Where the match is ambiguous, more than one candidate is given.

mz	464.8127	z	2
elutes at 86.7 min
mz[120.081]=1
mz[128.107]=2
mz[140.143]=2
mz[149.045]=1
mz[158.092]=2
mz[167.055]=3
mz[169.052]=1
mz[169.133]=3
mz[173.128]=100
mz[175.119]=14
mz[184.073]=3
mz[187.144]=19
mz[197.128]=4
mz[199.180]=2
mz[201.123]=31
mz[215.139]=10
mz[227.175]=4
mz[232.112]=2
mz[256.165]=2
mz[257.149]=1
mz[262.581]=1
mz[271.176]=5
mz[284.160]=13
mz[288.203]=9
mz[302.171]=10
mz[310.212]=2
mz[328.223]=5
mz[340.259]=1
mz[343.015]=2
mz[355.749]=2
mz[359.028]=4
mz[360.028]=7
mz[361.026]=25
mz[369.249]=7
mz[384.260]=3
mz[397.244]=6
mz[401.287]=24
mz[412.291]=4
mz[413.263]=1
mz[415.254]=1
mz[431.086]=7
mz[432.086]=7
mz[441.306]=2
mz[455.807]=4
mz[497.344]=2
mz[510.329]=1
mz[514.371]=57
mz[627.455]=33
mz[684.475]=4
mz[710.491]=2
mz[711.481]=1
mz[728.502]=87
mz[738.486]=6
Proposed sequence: SLTLLLLR
Match confidence: 0.95
Modifications: none; Theoretical neutral mass: 927.6117 Da; Intensity explained: 83%; Bonds covered: 6 of 7; Precursor neutral mass: 927.611 Da; Order not shown by the fragments: S1-L2
Fragment matches: 175.12 = y1, 288.20 = y2, 401.29 = y3, 514.37 = y4, 627.46 = y5, 728.50 = y6, 201.12 = b2, 302.17 = b3, 415.25 = b4, 158.09 = y1-NH3, 271.18 = y2-NH3, 384.26 = y3-NH3, 497.34 = y4-NH3, 710.49 = y6-H2O, 711.48 = y6-NH3, 355.75 = y6-H2O++, 412.29 = y7-H2O++, 284.16 = b3-H2O, 397.24 = b4-H2O, 510.33 = b5-H2O, 173.13 = a2, 455.81 = p-H2O++, 187.14 = int LT-CO, 197.13 = int LT-H2O, 199.18 = int LL-CO, 215.14 = int LT, 227.18 = int LL, 310.21 = int LTL-H2O, 328.22 = int LTL, 340.26 = int LLL, 441.31 = int LTLL

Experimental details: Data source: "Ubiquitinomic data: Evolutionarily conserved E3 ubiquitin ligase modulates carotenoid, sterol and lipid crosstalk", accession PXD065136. Organism(s): Phaffia rhodozyma. Recorded for this sample: strain: CBS 6938; material: cells; time: 12 h culture; extract: K-ε-GG ubiquitin remnant peptide enrichment. Proteolysis was carried out with trypsin. The measurements used Q Exactive HF-X as the mass spectrometer and HCD for fragmentation.